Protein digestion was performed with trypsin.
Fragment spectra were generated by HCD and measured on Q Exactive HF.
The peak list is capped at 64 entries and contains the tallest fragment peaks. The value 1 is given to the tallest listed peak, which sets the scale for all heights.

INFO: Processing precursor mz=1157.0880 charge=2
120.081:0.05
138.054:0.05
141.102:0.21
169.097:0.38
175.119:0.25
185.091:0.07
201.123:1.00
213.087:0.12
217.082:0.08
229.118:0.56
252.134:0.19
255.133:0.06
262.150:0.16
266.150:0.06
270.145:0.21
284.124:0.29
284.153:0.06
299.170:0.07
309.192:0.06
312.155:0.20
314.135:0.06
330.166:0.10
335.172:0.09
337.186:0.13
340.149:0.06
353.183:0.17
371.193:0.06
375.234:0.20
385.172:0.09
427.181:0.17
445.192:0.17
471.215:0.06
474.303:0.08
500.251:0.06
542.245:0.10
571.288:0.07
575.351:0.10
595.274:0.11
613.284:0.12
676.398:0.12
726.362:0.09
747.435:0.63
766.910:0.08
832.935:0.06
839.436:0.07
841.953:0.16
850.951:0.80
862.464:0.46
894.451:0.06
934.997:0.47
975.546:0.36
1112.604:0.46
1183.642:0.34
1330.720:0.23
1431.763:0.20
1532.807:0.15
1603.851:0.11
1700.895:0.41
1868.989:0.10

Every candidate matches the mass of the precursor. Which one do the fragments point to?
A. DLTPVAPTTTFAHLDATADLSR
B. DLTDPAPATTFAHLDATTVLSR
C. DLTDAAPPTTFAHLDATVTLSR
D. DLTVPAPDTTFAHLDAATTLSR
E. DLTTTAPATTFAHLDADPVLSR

Which one? B, DLTDPAPATTFAHLDATTVLSR. Match counts for b and y ions: 6 for A, 26 for B, 20 for C, 6 for D and 6 for E.

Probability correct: 0.99
Labelled peaks:
immonium F	120.081
int. PA-CO	141.102
int. PA	169.097
y(1)	175.119
int. DP-CO	185.091
a(2)	201.123
int. DP	213.087
int. TD	217.082
b(2)	229.118
int. PAT-H2O	252.134
y(2)	262.150
int. PAP	266.150
int. PAT	270.145
int. DPA	284.124
b(3)-H2O	312.155
int. TDP	314.135
b(3)	330.166
int. PAPA	337.186
int. PATT	371.193
y(3)	375.234
int. TDPA	385.172
b(4)-H2O	427.181
b(4)	445.192
y(4)	474.303
b(5)	542.245
y(5)	575.351
b(6)-H2O	595.274
b(6)	613.284
y(6)	676.398
b(14)^2	726.362
y(7)	747.435
y(14)^2	766.910
y(16)-H2O^2	841.953
y(16)^2	850.951
y(8)	862.464
y(18)^2	934.997
y(9)	975.546
y(10)	1112.604
y(11)	1183.642
y(12)	1330.720
y(13)	1431.763
y(14)	1532.807
y(15)	1603.851
y(16)	1700.895
y(18)	1868.989